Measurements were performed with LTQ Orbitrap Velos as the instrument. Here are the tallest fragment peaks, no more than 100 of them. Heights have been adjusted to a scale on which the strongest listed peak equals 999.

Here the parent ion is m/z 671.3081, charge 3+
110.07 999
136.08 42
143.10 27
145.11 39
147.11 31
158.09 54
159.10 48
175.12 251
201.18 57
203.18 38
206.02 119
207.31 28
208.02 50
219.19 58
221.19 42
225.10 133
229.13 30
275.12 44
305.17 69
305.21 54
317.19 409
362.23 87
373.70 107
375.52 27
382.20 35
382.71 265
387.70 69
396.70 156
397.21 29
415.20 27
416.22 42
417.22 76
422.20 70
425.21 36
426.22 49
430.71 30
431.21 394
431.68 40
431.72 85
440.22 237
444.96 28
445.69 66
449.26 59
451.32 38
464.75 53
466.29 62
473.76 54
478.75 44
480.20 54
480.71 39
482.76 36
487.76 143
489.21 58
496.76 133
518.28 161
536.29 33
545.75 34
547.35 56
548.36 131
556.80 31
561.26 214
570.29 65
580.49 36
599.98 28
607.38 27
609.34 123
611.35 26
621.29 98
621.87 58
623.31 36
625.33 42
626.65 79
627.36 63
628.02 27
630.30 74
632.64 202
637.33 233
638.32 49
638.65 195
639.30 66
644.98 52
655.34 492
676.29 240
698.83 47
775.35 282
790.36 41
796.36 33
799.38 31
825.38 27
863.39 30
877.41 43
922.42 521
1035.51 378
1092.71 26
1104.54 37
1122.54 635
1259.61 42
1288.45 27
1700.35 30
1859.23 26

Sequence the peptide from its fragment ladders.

For the precursor at m/z 671.3081 in charge state 3+, the neutral mass is 2010.902 Da.

From a start of water plus a proton (19.018), the y ions read from the C-terminal end:
y1 175.12: +156.10 = R
y3 317.19: +142.07 = possibly A + A
y5 561.26: +244.07 = tentatively D + E, or M(+15.99) + P, order unknown
y6 676.29: +115.03 = D
y7 775.35: +99.06 = V
y8 922.42: +147.07 = F
y9 1035.51: +113.09 = L/I
y10 1122.54: +87.03 = S
y11 1259.61: +137.07 = H
The last y ion falls 752.30 short of MH+, which corresponds to a stretch of undetermined residues

b series from the N-terminal end, starting value H+ (1.007):
b1 362.23: +361.22 = G with the terminal +304.21
b2 449.26: +87.03 = S

Across the two ladders, b 449.26 to the complement of y 1259.61: 304.05 = a stretch of undetermined residues

Putting the steps together: (+304.21)-GS<gap 304.05>HSLFVD<gap 244.07><gap 142.07>R. This is not a full sequence. Mass does not tell L from I, so L stands for either.

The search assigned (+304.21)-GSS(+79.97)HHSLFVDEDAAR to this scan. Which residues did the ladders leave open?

- S(+79.97)H: calculated 304.057, observed 304.05
- ED: calculated 244.070, observed 244.07
- AA: calculated 142.074, observed 142.07
Peptide mass: 2010.910 Da (calculated).

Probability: 95%
Matched peaks:
110.07: immonium H
158.09: y1-NH3
175.12: y1
225.10: int(HS)
229.13: y2-NH3
275.12: int(HH)
305.21: tag ion
317.19: y3
362.23: b1
396.70: b5-H3PO4++
397.21: b5-H3PO4++ M+1
415.20: y4-NH3
440.22: b6-H3PO4++
445.69: b5++
449.26: b2
480.20: b6-H2O++
480.71: b6-H2O++ M+1
489.21: b6++
496.76: b7-H3PO4++
518.28: b3-H3PO4
545.75: b7++
561.26: y5
570.29: b8-H3PO4++
621.29: y11-H2O++
630.30: y11++
638.65: p-H3PO4+++
655.34: b4-H3PO4
676.29: y6
698.83: y12++
775.35: y7
799.38: b12-H3PO4++
922.42: y8
1035.51: y9
1104.54: y10-H2O
1122.54: y10
1259.61: y11